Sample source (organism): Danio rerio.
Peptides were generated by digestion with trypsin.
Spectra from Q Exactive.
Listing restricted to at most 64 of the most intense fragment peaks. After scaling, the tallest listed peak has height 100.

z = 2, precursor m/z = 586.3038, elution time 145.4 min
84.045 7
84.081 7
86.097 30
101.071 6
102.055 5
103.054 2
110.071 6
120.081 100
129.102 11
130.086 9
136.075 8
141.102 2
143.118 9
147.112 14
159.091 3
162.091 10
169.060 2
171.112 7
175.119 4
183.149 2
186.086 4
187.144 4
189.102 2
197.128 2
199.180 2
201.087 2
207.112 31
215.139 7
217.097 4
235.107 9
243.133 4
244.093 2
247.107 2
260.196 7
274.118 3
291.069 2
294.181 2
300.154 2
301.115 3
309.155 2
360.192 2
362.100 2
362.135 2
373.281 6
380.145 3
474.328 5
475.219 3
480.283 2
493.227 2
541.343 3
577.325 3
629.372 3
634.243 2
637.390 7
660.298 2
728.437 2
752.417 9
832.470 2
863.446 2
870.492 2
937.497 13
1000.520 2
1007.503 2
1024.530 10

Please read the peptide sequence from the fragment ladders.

The precursor is at m/z 586.3038, its charge is 2+, and its neutral mass is 1170.593 Da.

In the y series, reading runs from the C-terminus and begins at water plus a proton (19.018):
y1 147.112: +128.094 = K
y2 260.196: +113.084 = L/I
y3 373.281: +113.085 = L/I
y4 474.328: +101.047 = T
y5 637.390: +163.062 = Y
y6 752.417: +115.027 = D
y8 937.497: +185.080 = tentatively A + N, or G + Q, order unknown
y9 1024.530: +87.033 = S
Intact peptide (MH+) less the final y ion: 147.07 = F

What the steps support is FS{185.080}DYTLLK; they leave the rest open. Each L may be isoleucine.

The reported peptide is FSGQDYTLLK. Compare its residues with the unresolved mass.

GQ weighs 185.080, for the gap of 185.080.
The peptide's calculated mass is 1170.592 Da.

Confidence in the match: very high
Fragment ions: Imm-Q-NH3 = 84.045, Imm-K-NH3 = 84.081, Imm-L/I = 86.097, Imm-Q = 101.071, Imm-F = 120.081, y1-H2O = 129.102, y1-NH3 = 130.086, Imm-Y = 136.075, y1 = 147.112, int GQ = 186.086, int TL-CO = 187.144, int TL-H2O = 197.128, a2 = 207.112, int TL = 215.139, b2-H2O = 217.097, b2 = 235.107, int QD = 244.093, y2 = 260.196, b3-H2O = 274.118, int GQD = 301.115, int DYT-H2O = 362.135, y3 = 373.281, int DYT = 380.145, y4 = 474.328, int DYTL = 493.227, y5 = 637.390, y6 = 752.417, y7-NH3 = 863.446, y8 = 937.497, y9 = 1024.530